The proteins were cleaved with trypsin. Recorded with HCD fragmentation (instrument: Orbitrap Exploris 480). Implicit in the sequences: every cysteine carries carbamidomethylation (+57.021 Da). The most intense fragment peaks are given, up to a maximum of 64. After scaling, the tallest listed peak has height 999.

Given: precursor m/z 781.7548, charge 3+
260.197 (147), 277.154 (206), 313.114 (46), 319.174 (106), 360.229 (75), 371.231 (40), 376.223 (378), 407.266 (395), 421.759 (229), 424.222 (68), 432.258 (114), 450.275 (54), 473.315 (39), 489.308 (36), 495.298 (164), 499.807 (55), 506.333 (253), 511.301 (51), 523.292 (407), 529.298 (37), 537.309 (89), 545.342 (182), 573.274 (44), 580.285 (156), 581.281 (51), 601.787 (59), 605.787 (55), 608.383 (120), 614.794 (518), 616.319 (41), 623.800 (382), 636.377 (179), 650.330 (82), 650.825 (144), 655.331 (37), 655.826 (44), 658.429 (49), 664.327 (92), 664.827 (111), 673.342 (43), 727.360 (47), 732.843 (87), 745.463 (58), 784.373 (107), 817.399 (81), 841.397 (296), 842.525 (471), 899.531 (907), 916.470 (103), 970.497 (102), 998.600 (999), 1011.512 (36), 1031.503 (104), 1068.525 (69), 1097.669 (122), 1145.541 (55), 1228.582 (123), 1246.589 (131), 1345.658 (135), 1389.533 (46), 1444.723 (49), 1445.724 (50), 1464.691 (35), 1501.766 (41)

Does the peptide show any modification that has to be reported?
Negative.

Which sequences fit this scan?
1. KELSASSNVDNTVVGPSILISGR - 99%

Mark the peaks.
| m/z | ion |
|---|---|
| 319.174 | y3 |
| 371.231 | b3 |
| 421.759 | y8^2 |
| 432.258 | y4 |
| 450.275 | y9^2 |
| 499.807 | y10^2 |
| 529.298 | b5 |
| 545.342 | y5 |
| 573.274 | b11^2 |
| 614.794 | b12-H2O^2 |
| 616.319 | b6 |
| 623.800 | b12^2 |
| 658.429 | y6 |
| 664.327 | b13-H2O^2 |
| 664.827 | b13-NH3^2 |
| 673.342 | b13^2 |
| 745.463 | y7 |
| 817.399 | b8 |
| 842.525 | y8 |
| 899.531 | y9 |
| 916.470 | b9 |
| 998.600 | y10 |
| 1031.503 | b10 |
| 1097.669 | y11 |
| 1145.541 | b11 |
| 1228.582 | b12-H2O |
| 1246.589 | b12 |
| 1345.658 | b13 |
| 1444.723 | b14 |
| 1445.724 | b14 M+1 |
| 1501.766 | b15 |

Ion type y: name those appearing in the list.
y3, y4, y5, y6, y7, y8, y9, y10 and y11.

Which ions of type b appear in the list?
b3, b5, b6, b8, b9, b10, b11, b12, b13, b14 and b15.